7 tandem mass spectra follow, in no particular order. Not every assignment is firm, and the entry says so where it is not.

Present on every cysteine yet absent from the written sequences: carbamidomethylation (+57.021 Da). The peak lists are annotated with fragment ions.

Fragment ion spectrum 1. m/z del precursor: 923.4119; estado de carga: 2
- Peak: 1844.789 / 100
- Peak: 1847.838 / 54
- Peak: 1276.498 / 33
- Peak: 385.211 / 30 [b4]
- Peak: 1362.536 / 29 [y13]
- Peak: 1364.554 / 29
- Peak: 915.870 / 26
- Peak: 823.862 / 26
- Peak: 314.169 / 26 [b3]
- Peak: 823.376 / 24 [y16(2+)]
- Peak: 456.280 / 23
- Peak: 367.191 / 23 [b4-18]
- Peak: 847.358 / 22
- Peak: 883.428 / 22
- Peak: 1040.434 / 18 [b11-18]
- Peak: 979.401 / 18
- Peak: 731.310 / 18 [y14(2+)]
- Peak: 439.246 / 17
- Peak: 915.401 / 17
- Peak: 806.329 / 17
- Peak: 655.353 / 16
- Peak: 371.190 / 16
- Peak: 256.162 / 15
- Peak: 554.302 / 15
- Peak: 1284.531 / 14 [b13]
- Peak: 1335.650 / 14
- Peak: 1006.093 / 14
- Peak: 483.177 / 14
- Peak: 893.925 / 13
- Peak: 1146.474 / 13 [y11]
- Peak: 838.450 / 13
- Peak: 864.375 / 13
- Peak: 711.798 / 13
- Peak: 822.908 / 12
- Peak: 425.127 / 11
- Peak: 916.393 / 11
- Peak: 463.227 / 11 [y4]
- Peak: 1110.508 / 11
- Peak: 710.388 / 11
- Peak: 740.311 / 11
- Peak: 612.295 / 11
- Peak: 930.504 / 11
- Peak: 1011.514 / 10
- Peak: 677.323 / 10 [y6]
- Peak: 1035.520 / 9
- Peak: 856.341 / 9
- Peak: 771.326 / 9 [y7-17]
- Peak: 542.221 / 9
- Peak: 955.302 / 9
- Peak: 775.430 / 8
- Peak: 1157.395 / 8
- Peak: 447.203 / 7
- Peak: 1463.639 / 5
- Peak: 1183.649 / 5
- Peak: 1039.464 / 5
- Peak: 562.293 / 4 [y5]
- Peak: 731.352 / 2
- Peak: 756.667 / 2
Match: AELAVSEDGEGE[Dehydrated]DVSNSR [35%]; or AELAVSED[Dehydrated]GEGEDVSNSR [30%]; or AELAVSEDGE[Dehydrated]GEDVSNSR [20%]; or anything else [15%]
The peaks do not settle the modification site.

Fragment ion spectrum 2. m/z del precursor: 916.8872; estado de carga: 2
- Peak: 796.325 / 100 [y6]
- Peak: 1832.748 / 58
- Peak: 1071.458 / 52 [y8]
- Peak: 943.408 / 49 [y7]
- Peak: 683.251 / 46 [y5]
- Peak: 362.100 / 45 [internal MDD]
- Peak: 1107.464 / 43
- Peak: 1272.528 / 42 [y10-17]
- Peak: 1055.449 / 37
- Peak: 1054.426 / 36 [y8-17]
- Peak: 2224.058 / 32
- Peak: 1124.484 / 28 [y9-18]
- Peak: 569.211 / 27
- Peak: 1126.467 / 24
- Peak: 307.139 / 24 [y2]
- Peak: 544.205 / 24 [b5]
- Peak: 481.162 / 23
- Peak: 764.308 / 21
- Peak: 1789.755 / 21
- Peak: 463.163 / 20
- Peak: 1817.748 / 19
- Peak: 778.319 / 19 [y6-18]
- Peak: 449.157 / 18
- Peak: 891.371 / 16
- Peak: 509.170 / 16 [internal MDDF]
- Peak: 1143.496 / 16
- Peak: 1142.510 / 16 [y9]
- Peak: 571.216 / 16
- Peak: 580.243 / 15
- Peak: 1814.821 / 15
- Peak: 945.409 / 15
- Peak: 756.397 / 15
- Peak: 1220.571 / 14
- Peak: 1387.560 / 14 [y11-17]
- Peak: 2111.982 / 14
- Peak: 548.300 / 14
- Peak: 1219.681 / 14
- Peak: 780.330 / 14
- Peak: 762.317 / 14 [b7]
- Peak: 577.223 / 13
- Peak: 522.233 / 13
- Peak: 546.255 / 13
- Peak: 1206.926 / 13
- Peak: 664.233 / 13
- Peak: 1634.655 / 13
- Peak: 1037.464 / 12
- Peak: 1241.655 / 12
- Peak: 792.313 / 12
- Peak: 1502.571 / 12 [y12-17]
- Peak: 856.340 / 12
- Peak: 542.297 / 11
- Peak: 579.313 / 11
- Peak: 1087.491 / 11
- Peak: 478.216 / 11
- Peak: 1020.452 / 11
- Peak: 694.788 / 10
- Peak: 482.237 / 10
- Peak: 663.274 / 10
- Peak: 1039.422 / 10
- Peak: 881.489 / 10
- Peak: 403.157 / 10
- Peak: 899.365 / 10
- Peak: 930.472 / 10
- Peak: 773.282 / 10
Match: T[Dehydrated]VMDDFAQFLDTCCK [35%]; or TVMD[Dehydrated]DFAQFLDTCCK [25%]; or TVMDD[Dehydrated]FAQFLDTCCK [20%]; or anything else [20%]
The peaks do not settle the modification site.

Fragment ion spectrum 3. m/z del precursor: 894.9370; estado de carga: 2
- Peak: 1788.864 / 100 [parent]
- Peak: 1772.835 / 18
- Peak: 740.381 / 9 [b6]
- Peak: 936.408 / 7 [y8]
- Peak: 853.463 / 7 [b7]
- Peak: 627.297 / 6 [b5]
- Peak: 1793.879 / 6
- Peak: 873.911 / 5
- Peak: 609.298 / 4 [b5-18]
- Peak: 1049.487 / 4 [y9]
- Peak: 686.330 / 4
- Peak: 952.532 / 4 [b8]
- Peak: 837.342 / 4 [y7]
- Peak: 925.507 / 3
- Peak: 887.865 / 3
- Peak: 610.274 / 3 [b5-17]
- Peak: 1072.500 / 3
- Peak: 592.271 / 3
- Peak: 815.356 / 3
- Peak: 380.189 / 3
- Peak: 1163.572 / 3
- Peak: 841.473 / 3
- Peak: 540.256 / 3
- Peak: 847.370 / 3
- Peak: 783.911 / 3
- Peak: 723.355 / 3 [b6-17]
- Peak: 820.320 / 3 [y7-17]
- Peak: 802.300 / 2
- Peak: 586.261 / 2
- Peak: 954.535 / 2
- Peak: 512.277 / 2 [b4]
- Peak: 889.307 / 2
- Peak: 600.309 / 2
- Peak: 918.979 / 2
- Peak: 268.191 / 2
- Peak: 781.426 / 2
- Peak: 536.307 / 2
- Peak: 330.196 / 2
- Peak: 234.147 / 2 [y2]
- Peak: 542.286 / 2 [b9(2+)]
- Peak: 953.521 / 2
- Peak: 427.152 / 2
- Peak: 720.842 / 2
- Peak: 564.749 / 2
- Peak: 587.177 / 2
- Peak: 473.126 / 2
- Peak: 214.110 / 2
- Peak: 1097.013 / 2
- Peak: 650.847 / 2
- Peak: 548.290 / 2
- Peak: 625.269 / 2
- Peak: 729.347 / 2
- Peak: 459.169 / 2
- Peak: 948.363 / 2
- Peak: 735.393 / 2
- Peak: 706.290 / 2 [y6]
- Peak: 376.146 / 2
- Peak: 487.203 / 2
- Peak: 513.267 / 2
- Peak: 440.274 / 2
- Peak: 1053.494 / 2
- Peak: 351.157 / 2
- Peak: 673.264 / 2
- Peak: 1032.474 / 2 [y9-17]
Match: [Delta:H(2)C(2)]-KLEDDILVMDDQNSK [55%]; or anything else [45%]

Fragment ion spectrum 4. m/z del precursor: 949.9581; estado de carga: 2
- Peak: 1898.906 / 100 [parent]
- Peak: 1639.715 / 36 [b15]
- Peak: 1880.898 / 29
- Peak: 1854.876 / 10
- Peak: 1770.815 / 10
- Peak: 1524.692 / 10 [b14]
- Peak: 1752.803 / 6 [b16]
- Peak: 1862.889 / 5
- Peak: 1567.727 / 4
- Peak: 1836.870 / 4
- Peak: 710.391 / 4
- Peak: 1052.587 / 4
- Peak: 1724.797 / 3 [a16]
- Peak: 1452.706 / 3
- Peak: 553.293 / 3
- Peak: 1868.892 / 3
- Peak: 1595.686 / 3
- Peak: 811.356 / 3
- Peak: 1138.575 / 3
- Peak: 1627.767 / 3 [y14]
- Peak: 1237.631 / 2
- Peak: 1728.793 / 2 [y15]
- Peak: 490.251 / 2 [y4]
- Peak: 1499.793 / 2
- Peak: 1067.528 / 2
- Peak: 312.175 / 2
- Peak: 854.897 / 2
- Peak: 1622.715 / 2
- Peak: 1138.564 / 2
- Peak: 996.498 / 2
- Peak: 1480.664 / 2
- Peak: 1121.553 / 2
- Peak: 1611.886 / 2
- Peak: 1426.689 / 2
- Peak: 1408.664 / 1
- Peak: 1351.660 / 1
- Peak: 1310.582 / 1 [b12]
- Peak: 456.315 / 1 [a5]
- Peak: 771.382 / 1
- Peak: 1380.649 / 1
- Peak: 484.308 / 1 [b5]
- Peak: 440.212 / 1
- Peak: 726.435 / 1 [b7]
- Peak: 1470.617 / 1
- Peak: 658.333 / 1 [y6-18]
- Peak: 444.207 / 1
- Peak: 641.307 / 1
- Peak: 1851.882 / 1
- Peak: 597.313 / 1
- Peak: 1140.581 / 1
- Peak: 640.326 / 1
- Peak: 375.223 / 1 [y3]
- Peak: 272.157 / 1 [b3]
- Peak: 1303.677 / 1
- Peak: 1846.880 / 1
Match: GLTLVELWEGSSVDDIK + a calcium ion in place of two protons (+37.947 Da) (site open) [90%]

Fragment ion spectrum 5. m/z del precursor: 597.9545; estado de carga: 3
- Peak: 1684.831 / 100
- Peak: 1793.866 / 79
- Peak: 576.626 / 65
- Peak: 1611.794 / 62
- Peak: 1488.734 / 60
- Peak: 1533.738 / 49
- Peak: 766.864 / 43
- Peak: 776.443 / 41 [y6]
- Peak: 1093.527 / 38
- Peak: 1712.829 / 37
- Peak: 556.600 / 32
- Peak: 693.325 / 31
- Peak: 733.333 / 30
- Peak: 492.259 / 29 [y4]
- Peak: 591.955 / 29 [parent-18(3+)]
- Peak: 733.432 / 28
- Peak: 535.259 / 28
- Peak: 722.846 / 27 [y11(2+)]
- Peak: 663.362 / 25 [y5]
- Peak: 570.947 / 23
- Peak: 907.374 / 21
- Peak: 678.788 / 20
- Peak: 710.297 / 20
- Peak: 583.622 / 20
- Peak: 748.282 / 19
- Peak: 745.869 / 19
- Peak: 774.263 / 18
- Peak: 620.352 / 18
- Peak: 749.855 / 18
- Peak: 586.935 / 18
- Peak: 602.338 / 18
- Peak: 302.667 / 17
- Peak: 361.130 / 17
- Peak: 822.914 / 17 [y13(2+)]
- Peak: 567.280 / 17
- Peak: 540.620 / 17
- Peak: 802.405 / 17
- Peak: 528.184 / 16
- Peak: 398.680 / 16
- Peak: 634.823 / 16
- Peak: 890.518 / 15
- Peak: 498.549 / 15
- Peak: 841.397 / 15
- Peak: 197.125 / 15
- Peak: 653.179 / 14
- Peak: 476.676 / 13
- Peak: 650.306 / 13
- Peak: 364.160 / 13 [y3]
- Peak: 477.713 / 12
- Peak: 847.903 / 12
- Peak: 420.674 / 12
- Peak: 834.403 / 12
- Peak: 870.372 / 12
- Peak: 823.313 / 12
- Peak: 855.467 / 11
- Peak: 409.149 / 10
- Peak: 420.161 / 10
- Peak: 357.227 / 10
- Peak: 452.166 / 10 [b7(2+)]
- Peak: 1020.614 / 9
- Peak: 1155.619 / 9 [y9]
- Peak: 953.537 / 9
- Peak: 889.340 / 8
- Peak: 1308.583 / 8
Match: M[Oxidation]LSCEHELLK[Carbamyl]KGCK [25%]; or M[Oxidation]LSCEHELLKK[Carbamyl]GCK [10%]; or anything else [65%]
The peaks do not settle the modification site.

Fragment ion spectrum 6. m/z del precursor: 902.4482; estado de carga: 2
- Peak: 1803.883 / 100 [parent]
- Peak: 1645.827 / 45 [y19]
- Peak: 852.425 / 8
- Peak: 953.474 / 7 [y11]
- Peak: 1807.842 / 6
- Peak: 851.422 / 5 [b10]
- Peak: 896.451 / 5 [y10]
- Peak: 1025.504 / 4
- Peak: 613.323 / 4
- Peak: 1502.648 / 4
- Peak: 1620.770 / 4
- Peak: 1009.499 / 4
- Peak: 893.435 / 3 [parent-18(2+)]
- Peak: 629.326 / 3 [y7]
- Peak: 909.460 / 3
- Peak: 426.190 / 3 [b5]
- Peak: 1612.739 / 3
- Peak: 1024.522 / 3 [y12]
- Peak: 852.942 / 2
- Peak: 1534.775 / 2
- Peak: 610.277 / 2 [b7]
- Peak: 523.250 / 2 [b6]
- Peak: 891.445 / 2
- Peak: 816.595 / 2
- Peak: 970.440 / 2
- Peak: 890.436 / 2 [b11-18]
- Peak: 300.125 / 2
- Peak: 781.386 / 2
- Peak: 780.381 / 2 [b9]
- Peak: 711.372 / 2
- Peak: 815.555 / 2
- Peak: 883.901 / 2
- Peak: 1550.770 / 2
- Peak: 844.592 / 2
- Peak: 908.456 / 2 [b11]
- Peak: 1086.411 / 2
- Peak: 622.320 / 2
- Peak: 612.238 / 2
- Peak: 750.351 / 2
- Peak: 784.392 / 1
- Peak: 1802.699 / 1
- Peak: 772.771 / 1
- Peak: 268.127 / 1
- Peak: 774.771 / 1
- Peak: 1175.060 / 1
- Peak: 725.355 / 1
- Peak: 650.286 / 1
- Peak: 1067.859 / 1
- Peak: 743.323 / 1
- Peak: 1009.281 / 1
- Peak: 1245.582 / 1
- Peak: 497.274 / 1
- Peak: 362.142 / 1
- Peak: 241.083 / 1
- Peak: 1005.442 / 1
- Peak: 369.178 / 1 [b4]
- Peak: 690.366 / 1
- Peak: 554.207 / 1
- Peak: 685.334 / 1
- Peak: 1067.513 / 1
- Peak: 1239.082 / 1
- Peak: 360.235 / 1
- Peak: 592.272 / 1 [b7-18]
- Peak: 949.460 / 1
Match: TGPP[Oxidation]GPSGIAGPP[Oxidation]GP[Oxidation]P[Oxidation]GAAGK [35%]; or anything else [65%]

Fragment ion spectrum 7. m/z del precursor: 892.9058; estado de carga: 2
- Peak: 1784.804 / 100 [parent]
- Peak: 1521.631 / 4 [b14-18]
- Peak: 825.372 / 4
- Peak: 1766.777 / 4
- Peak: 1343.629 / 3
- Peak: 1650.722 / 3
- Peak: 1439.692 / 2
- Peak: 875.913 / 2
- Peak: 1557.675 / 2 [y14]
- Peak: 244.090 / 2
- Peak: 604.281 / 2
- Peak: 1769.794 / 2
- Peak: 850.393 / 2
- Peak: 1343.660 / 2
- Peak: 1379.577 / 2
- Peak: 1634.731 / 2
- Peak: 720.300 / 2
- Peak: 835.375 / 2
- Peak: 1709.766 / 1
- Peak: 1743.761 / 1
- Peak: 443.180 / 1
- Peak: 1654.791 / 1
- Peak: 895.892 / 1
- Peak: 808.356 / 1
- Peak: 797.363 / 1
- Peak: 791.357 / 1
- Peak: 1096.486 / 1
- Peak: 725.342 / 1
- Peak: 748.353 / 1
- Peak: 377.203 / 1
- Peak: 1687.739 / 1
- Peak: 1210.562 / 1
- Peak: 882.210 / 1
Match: VQVQDNEGCSVEATVK + a sodium ion in place of a proton (+21.982 Da) (site open) [40%]; or anything else [60%]

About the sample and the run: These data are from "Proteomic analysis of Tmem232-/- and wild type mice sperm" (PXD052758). Sample organism: Mus musculus. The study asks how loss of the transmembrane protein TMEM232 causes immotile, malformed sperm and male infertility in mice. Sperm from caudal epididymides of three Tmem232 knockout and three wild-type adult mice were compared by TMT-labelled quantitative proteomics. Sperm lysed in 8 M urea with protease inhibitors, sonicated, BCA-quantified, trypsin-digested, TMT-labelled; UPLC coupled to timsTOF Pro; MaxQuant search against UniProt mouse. The digest was prepared with trypsin. Instrument for these spectra: timsTOF Pro. Where isotope peaks gave a fragment's charge, it was converted to its singly charged m/z.